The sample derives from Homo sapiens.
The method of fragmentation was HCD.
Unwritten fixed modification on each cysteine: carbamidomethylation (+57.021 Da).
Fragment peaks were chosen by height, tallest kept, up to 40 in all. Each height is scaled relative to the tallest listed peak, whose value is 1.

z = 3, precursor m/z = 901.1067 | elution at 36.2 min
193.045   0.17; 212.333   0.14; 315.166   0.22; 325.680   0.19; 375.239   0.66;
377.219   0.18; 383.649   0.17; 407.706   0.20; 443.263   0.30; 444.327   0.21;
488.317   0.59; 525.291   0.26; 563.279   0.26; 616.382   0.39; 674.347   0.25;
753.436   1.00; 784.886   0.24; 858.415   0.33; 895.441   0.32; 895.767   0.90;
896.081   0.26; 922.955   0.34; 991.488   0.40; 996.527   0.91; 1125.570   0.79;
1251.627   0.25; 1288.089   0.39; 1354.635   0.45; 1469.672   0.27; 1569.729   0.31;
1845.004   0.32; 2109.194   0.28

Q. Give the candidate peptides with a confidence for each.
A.
* KADKDYHFKVDNDENEHQLSLR 99%

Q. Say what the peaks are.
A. 375.239 is y3 | 488.317 is y4 | 616.382 is y5 | 753.436 is y6 | 377.219 is y6++ | 996.527 is y8 | 1125.570 is y9 | 563.279 is y9++ | 1354.635 is y11 | 1469.672 is y12 | 315.166 is b3 | 443.263 is b4 | 858.415 is b7 | 674.347 is b11++ | 895.441 is precursor-NH3+++

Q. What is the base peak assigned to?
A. m/z 753.436 is y6: the last 6 residues (HQLSLR), charge 1+.

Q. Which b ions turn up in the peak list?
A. b3, b4, b7 and b11.